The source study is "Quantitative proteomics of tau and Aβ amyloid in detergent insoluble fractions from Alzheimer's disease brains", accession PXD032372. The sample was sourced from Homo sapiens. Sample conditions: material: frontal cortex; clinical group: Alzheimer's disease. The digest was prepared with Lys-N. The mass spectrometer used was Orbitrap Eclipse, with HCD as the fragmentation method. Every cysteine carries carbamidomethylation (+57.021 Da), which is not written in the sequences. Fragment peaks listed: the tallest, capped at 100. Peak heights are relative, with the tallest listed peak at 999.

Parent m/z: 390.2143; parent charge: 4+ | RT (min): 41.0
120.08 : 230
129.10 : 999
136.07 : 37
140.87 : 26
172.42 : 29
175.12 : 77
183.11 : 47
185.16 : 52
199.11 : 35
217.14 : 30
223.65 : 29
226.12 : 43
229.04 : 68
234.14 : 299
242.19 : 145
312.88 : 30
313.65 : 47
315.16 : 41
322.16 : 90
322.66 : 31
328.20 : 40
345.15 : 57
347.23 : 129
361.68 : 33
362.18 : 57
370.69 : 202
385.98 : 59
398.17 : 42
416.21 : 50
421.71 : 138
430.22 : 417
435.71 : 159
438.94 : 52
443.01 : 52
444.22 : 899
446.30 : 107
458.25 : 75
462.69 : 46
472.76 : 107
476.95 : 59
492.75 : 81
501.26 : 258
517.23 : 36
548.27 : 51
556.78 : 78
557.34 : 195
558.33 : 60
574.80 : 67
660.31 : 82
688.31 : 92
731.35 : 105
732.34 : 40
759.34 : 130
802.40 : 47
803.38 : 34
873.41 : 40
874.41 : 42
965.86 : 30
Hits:
1. KADDGRPFPQVIKS (almost certain)
Modifications: none
Formula: C69H112N20O21
Organism: Homo sapiens
Observed mass: 1556.828 Da
Ion assignments:
120.08 → Imm-F
183.11 → b2-NH3
223.65 → y4²⁺
226.12 → internal-PQ
234.14 → y2
242.19 → internal-IK
313.65 → b6-NH3²⁺
315.16 → b3
322.16 → b6²⁺
347.23 → y3
361.68 → b7-H2O²⁺
362.18 → b7-NH3²⁺
370.69 → b7²⁺
435.71 → b8-NH3²⁺
444.22 → b8²⁺
446.30 → y4
458.25 → internal-GRPF
492.75 → b9²⁺
556.78 → b10²⁺